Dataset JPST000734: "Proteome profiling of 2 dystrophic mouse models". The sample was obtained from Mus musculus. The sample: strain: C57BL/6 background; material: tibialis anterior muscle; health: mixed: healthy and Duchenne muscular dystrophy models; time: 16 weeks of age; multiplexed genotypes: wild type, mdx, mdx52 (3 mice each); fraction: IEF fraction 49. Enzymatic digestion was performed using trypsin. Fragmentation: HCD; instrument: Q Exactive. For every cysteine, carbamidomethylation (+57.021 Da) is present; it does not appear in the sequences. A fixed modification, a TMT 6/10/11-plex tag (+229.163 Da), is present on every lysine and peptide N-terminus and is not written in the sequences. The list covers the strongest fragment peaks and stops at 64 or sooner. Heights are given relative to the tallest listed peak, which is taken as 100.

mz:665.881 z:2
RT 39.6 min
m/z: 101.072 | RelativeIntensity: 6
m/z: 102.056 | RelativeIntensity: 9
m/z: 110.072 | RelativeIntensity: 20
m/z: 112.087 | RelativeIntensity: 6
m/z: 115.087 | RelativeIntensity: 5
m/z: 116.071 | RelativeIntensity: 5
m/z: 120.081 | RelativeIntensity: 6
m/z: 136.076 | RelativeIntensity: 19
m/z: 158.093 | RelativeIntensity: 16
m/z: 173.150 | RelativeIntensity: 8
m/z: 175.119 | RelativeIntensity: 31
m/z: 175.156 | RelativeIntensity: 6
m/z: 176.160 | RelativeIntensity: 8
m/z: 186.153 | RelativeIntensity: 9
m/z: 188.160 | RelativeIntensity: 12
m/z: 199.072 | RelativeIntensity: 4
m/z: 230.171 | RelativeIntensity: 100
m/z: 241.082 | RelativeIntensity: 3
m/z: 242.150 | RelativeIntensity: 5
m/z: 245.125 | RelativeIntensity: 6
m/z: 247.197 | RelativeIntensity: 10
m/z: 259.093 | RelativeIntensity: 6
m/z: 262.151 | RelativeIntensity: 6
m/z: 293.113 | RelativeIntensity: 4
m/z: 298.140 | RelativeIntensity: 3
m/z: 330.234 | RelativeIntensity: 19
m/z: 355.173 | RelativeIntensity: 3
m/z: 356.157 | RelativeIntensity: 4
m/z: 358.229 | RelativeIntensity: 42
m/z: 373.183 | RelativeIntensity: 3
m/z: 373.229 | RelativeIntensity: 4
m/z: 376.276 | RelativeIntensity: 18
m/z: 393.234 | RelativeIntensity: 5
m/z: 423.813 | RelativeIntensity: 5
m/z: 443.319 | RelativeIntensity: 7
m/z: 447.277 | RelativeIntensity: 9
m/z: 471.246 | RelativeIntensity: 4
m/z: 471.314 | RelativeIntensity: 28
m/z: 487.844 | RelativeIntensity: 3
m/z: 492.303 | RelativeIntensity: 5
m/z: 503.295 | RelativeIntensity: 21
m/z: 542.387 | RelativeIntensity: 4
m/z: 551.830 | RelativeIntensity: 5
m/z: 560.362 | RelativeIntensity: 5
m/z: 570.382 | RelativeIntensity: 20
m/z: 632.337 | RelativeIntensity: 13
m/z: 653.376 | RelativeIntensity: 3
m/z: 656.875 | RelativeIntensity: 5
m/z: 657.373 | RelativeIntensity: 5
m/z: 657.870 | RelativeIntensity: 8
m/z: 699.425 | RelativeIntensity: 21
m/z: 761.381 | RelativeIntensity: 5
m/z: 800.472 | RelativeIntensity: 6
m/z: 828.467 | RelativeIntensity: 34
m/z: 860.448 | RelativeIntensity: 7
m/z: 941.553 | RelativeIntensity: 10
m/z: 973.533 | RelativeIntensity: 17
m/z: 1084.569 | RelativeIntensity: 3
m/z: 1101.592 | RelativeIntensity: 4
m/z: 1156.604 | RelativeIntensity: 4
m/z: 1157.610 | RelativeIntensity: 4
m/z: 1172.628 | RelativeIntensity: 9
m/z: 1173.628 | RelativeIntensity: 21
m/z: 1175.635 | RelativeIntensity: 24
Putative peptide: QLVEELQSR (confident)
Molecular formula: C54[13C]4H100N15[15N]O19 | Theoretical neutral mass: 1329.7455 Da | Protein match: E3 ubiquitin-protein ligase MIB2 (Mib2, Q8R516) | Protein positions: 911-919 | Taxon: Mus musculus | Precursor neutral mass: 1329.747 Da
Assigned peaks:
m/z: 101.072 | RelativeIntensity: 6 | id: Imm-Q
m/z: 102.056 | RelativeIntensity: 9 | id: Imm-E
m/z: 110.072 | RelativeIntensity: 20 | id: ?
m/z: 112.087 | RelativeIntensity: 6 | id: Imm-R-NH3
m/z: 115.087 | RelativeIntensity: 5 | id: ?
m/z: 116.071 | RelativeIntensity: 5 | id: ?
m/z: 120.081 | RelativeIntensity: 6 | id: ?
m/z: 136.076 | RelativeIntensity: 19 | id: ?
m/z: 158.093 | RelativeIntensity: 16 | id: y1-NH3
m/z: 173.150 | RelativeIntensity: 8 | id: ?
m/z: 175.119 | RelativeIntensity: 31 | id: y1
m/z: 175.156 | RelativeIntensity: 6 | id: ?
m/z: 176.160 | RelativeIntensity: 8 | id: ?
m/z: 186.153 | RelativeIntensity: 9 | id: ?
m/z: 188.160 | RelativeIntensity: 12 | id: ?
m/z: 199.072 | RelativeIntensity: 4 | id: ?
m/z: 230.171 | RelativeIntensity: 100 | id: tag ion
m/z: 241.082 | RelativeIntensity: 3 | id: internal EE-H2O
m/z: 242.150 | RelativeIntensity: 5 | id: internal LQ
m/z: 245.125 | RelativeIntensity: 6 | id: y2-NH3
m/z: 247.197 | RelativeIntensity: 10 | id: ?
m/z: 259.093 | RelativeIntensity: 6 | id: internal EE
m/z: 262.151 | RelativeIntensity: 6 | id: y2
m/z: 293.113 | RelativeIntensity: 4 | id: ?
m/z: 298.140 | RelativeIntensity: 3 | id: ?
m/z: 330.234 | RelativeIntensity: 19 | id: a1
m/z: 355.173 | RelativeIntensity: 3 | id: ?
m/z: 356.157 | RelativeIntensity: 4 | id: ?
m/z: 358.229 | RelativeIntensity: 42 | id: b1
m/z: 373.183 | RelativeIntensity: 3 | id: y3-NH3
m/z: 373.229 | RelativeIntensity: 4 | id: ?
m/z: 376.276 | RelativeIntensity: 18 | id: ?
m/z: 393.234 | RelativeIntensity: 5 | id: ?
m/z: 423.813 | RelativeIntensity: 5 | id: ?
m/z: 443.319 | RelativeIntensity: 7 | id: a2
m/z: 447.277 | RelativeIntensity: 9 | id: ?
m/z: 471.246 | RelativeIntensity: 4 | id: internal LVEE
m/z: 471.314 | RelativeIntensity: 28 | id: b2
m/z: 487.844 | RelativeIntensity: 3 | id: ?
m/z: 492.303 | RelativeIntensity: 5 | id: ?
m/z: 503.295 | RelativeIntensity: 21 | id: y4
m/z: 542.387 | RelativeIntensity: 4 | id: a3
m/z: 551.830 | RelativeIntensity: 5 | id: ?
m/z: 560.362 | RelativeIntensity: 5 | id: ?
m/z: 570.382 | RelativeIntensity: 20 | id: b3
m/z: 632.337 | RelativeIntensity: 13 | id: y5
m/z: 653.376 | RelativeIntensity: 3 | id: ?
m/z: 656.875 | RelativeIntensity: 5 | id: precursor-H2O²⁺
m/z: 657.373 | RelativeIntensity: 5 | id: precursor-NH3²⁺
m/z: 657.870 | RelativeIntensity: 8 | id: precursor-NH3²⁺ isotope
m/z: 699.425 | RelativeIntensity: 21 | id: b4
m/z: 761.381 | RelativeIntensity: 5 | id: y6
m/z: 800.472 | RelativeIntensity: 6 | id: a5
m/z: 828.467 | RelativeIntensity: 34 | id: b5
m/z: 860.448 | RelativeIntensity: 7 | id: y7
m/z: 941.553 | RelativeIntensity: 10 | id: b6
m/z: 973.533 | RelativeIntensity: 17 | id: y8
m/z: 1084.569 | RelativeIntensity: 3 | id: ?
m/z: 1101.592 | RelativeIntensity: 4 | id: ?
m/z: 1156.604 | RelativeIntensity: 4 | id: ?
m/z: 1157.610 | RelativeIntensity: 4 | id: ?
m/z: 1172.628 | RelativeIntensity: 9 | id: ?
m/z: 1173.628 | RelativeIntensity: 21 | id: ?
m/z: 1175.635 | RelativeIntensity: 24 | id: ?